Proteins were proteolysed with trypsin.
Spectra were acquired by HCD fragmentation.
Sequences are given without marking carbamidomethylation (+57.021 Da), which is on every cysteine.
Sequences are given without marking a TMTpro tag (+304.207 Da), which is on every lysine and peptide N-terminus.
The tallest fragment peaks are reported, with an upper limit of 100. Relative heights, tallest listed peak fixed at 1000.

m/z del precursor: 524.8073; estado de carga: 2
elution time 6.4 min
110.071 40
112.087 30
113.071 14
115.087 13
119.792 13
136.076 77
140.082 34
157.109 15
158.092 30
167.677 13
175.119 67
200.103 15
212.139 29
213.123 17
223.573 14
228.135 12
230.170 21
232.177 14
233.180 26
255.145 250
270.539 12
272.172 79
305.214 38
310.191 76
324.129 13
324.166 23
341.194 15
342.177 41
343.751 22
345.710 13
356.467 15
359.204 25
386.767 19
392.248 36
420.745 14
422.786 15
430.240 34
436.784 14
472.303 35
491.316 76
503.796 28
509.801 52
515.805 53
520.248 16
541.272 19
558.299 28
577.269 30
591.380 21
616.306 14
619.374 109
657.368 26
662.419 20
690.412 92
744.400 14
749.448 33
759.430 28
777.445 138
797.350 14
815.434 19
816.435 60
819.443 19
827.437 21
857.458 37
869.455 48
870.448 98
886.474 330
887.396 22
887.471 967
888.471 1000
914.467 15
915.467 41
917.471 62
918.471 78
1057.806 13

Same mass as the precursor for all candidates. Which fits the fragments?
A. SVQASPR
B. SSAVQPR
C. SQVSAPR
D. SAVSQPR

(A)
Match counts for b and y ions: 11 for A, 5 for B, 7 for C and 5 for D.

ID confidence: 99%
Matched peaks: 175.119 [y1], 272.172 [y2], 359.204 [y3], 430.240 [y4], 558.299 [y5], 657.368 [y6], 392.248 [b1], 491.316 [b2], 619.374 [b3], 690.412 [b4], 777.445 [b5], 157.109 [y1-H2O], 158.092 [y1-NH3], 255.145 [y2-NH3], 341.194 [y3-H2O], 342.177 [y3-NH3], 541.272 [y5-NH3], 759.430 [b5-H2O], 591.380 [a3], 662.419 [a4], 749.448 [a5], 515.805 [precursor-H2O^2], 112.087 [imm(R-NH3)], 305.214 [cleaved tag]